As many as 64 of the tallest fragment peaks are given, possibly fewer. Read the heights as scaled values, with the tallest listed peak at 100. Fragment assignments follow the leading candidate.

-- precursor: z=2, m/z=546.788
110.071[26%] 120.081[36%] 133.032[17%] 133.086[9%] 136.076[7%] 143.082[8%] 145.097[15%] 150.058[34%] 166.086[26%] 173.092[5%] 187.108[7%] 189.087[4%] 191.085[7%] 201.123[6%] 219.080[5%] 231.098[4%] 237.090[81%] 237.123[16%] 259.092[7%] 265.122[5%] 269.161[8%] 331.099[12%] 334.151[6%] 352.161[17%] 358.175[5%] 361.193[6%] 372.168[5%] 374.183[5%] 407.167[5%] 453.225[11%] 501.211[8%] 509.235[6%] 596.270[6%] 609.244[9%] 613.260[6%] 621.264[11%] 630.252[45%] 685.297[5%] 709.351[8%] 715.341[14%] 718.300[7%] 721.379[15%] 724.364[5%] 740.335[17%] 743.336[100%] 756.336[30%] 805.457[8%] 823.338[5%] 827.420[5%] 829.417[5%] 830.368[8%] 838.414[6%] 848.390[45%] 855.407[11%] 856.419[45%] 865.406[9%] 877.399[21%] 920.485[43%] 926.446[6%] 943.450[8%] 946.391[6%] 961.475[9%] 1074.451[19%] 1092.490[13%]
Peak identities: 805.457 y6+; 920.485 y7+; 173.092 b2+; 848.390 b7+; 961.475 b8+; 145.097 a2+; 120.081 immonium F
Possible identities:
* TADFREQIL (prob. 99%)
PTMs: none; Formula: C48H77N13O16; Calculated mass: 1091.5611 Da; Cleavages seen: 4 of 8; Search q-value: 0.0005; Protein: Ras-related protein Ral-A (RALA, P11233); Protein positions: 104-112; Species: Homo sapiens; Measured neutral mass: 1091.561 Da
Probable second peptide in the scan: MPAAQEGAVAF, charge 2, m/z 546.26; its peaks: 166.086 y1+; 237.123 y2+; 685.297 b7+; 756.336 b8+; 855.407 b9+; 926.446 b10+

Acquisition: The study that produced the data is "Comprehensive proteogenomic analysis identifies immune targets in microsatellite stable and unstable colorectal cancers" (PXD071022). Material from Homo sapiens was analysed. Recorded for this sample: material: primary tumor tissue (rectum); clinical group: rectum adenocarcinoma; extract: HLA class I peptides (W6/32 immunoprecipitation). Measurement was carried out with no protease digestion. For these measurements the instrument was Orbitrap Ascend.